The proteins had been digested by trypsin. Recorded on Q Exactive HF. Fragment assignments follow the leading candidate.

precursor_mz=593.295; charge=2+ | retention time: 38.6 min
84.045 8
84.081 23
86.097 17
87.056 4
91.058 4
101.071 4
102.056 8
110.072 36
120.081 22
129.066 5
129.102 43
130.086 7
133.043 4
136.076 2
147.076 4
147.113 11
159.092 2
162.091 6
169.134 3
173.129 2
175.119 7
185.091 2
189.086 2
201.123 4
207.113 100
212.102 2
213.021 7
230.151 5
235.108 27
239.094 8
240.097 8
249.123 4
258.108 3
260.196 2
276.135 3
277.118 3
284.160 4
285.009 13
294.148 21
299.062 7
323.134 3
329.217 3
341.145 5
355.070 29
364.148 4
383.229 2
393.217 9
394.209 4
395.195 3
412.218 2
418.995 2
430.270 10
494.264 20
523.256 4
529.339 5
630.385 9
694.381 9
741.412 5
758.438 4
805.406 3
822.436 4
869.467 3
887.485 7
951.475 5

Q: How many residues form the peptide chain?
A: Residue count: 10.

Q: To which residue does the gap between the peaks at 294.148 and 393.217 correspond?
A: That is a gap of 99.069, so it matches valine (V) (residue mass 99.068).

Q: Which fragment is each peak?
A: [(147.11, "y1"), (294.15, "y2"), (393.22, "y3"), (494.26, "y4"), (694.38, "y6"), (822.44, "y7"), (951.48, "y8"), (235.11, "b2"), (364.15, "b3"), (129.10, "y1-18"), (130.09, "y1-17"), (230.15, "y2-64"), (276.14, "y2-18"), (277.12, "y2-17"), (329.22, "y3-64"), (630.39, "y6-64"), (758.44, "y7-64"), (805.41, "y7-17"), (887.49, "y8-64"), (207.11, "a2"), (173.13, "internal TV-28"), (201.12, "internal TV"), (240.10, "internal EQ-18"), (258.11, "internal EQ"), (84.05, "immonium E-18"), (84.08, "immonium K-17"), (101.07, "immonium Q"), (102.06, "immonium E"), (120.08, "immonium F")]

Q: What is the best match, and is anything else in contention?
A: SFEQTVTVM(+15.99)K
How sure: very strong, 99%

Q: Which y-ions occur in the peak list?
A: y1, y2, y3, y4, y6, y7 and y8.

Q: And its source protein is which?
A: MIB/HERC2 domain-containing protein (DPMN_077952, A0A9D3YQA5), residues 176 to 185; number of other genes with the same peptide: 1.

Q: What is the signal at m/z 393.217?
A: Ion: y3. m/z: 393.217. Corresponds to the last 3 residues (VMK), charge 1+.